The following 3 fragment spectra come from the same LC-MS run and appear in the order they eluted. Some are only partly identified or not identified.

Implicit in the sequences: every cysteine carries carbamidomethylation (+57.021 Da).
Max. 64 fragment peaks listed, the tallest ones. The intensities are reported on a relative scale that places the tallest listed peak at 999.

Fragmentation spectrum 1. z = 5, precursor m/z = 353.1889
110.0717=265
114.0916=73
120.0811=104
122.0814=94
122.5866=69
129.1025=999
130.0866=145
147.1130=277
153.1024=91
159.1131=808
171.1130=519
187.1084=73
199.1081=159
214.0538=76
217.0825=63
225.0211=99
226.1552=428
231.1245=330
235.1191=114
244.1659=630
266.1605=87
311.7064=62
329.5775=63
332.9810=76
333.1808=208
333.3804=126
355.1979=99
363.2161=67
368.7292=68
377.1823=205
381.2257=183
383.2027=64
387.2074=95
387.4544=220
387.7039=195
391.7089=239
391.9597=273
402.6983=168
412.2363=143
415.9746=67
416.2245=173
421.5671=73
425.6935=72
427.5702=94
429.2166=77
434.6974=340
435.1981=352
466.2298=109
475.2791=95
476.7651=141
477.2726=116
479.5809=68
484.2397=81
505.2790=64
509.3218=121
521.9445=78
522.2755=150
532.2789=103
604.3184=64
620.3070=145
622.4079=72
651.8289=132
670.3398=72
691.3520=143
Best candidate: TPPKEEQSENLKHPK
Reliability: high, 99%
From protein: Protein odr-4 homolog (ODR4, Q5SWX8)
Ion assignments:
147.1130  y1
244.1659  y2
122.5866  y2 2+
381.2257  y3
509.3218  y4
622.4079  y5
311.7064  y5 2+
368.7292  y6 2+
476.7651  y8 2+
521.9445  y13 3+
332.9810  y14 5+
199.1081  b2
691.3520  b12 2+
129.1025  y1-H2O
130.0866  y1-NH3
226.1552  y2-H2O
363.2161  y3-H2O
532.2789  y9-NH3 2+
171.1130  a2
355.1979  internal PKE
484.2397  internal PKEE
110.0717  immonium H

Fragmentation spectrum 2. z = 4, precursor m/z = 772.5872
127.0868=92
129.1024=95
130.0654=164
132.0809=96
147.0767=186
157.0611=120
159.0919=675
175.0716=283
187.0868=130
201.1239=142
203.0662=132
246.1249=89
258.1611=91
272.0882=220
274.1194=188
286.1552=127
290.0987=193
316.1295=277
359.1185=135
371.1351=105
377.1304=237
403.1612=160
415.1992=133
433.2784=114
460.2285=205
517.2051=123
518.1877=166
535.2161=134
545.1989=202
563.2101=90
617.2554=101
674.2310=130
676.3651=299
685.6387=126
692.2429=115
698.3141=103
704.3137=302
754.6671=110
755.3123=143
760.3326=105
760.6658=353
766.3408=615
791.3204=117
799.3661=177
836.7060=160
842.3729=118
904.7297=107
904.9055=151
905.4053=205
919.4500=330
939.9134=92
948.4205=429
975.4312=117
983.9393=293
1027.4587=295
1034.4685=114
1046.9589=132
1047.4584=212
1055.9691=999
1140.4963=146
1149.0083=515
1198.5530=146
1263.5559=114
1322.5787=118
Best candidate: SSDSWEVWGSASTNRN[Deamidated]SNSDGGEGGEGTKK
Reliability: low, 45%
Competing matches: SSDSWEVWGSASTN[Deamidated]RNSNSDGGEGGEGTKK (very low, 35%); SSDSWEVWGSASTNRNSN[Deamidated]SDGGEGGEGTKK (very low, 15%)
Too few site-determining ions to place the modification firmly.
From protein: ADP-ribosylation factor GTPase-activating protein 1 (ARFGAP1, Q8N6T3)
Ion assignments, assuming the first:
433.2784  y4
676.3651  y7
919.4500  y10
460.2285  y10 2+
1034.4685  y11
1322.5787  y14
904.9055  y18 2+
948.4205  y19 2+
983.9393  y20 2+
1027.4587  y21 2+
1055.9691  y22 2+
704.3137  y22 3+
1149.0083  y23 2+
766.3408  y23 3+
799.3661  y24 3+
842.3729  y25 3+
175.0716  b2
290.0987  b3
377.1304  b4
563.2101  b5
791.3204  b7
129.1024  y1-H2O
939.9134  y19-NH3 2+
975.4312  y20-NH3 2+
1046.9589  y22-H2O 2+
1047.4584  y22-NH3 2+
1140.4963  y23-NH3 2+
157.0611  b2-H2O
272.0882  b3-H2O
359.1185  b4-H2O
545.1989  b5-H2O
147.0767  a2
535.2161  a5
203.0662  internal SD
246.1249  internal SW-CO
258.1611  internal VW-CO
274.1194  internal SW
286.1552  internal VW
316.1295  internal WE
403.1612  internal SWE
415.1992  internal WEV
518.1877  internal DSWE
159.0919  immonium W
905.4053  y18 2+ isotope

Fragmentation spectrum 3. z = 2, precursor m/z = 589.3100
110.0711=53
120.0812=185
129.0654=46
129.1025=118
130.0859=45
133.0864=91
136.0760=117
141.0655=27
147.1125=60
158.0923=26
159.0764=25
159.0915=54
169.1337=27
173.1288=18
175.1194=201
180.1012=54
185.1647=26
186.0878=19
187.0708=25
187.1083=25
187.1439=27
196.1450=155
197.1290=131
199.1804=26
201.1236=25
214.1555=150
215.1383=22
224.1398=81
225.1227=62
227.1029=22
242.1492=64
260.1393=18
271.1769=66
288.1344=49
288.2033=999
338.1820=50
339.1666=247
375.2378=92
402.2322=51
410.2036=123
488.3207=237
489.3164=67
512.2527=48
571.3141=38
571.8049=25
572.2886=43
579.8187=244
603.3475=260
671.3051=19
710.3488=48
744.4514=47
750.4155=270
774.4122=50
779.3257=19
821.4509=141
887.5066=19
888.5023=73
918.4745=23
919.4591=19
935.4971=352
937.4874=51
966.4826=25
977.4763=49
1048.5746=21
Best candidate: QLNAFDISLR selected as M+1
Reliability: fairly high, 90%
From protein: Phosphatidylinositol 3,4,5-trisphosphate 5-phosphatase 2 (INPPL1, O15357)
Ion assignments:
175.1194  y1
288.2033  y2
375.2378  y3
488.3207  y4
603.3475  y5
750.4155  y6
821.4509  y7
935.4971  y8
1048.5746  y9
242.1492  b2
158.0923  y1-NH3
271.1769  y2-NH3
918.4745  y8-NH3
224.1398  b2-H2O
225.1227  b2-NH3
338.1820  b3-H2O
339.1666  b3-NH3
410.2036  b4-NH3
214.1555  a2
579.8187  precursor-H2O 2+
173.1288  internal IS-CO
186.0878  internal NA
201.1236  internal IS
120.0812  immonium F

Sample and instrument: The sample originates from Homo sapiens. The peptides come from proteins digested with trypsin. Fragment ions were generated by HCD.